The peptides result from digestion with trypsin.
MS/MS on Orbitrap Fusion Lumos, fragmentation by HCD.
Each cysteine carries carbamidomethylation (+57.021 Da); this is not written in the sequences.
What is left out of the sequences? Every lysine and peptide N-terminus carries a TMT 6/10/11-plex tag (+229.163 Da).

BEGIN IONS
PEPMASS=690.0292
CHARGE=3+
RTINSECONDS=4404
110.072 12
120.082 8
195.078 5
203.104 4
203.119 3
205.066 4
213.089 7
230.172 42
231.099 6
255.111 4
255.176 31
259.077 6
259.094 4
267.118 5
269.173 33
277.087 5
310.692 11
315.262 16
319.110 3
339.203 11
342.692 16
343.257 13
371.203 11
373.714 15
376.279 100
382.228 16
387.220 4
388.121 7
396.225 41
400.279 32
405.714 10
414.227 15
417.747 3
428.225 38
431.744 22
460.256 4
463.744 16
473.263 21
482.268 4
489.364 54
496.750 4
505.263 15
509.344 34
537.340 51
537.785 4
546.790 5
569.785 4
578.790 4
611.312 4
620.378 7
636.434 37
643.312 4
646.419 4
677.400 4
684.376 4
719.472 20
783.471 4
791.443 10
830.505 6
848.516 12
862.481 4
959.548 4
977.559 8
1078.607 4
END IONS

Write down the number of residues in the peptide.
14 residues.

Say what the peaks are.
imm. H (110.072), imm. F (120.082), int TE-CO (203.104), int M(+15.99)G (205.066), int TE-H2O (213.089), cleaved tag (230.172), int TE (231.099), int EM(+15.99)-H2O (259.077), int EE (259.094), b3²⁺ (269.173), int EM(+15.99) (277.087), a1 (315.262), int M(+15.99)GN (319.110), b4²⁺ (342.692), b1 (343.257), b5²⁺ (371.203), y1 (376.279), b2 (400.279), b6²⁺ (428.225), b7²⁺ (463.744), y2 (489.364), b8-H2O²⁺ (505.263), a3 (509.344), b3 (537.340), b9-H2O²⁺ (569.785), b9²⁺ (578.790), b4-CH4SO (620.378), y3 (636.434), b10²⁺ (643.312), b5-CH4SO (677.400), b4 (684.376), y4-CH4SO (719.472), y4 (783.471), b6-CH4SO (791.443), y5-CH4SO (848.516), b7-CH4SO (862.481), y6-CH4SO (977.559), y7-CH4SO (1078.607)

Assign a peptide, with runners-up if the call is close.
IGHM(+15.99)GNATEEM(+15.99)FIK [99%]

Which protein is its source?
Alanine--glyoxylate transaminase (Dhaf_4850, B8G0A9), residues 342 to 355.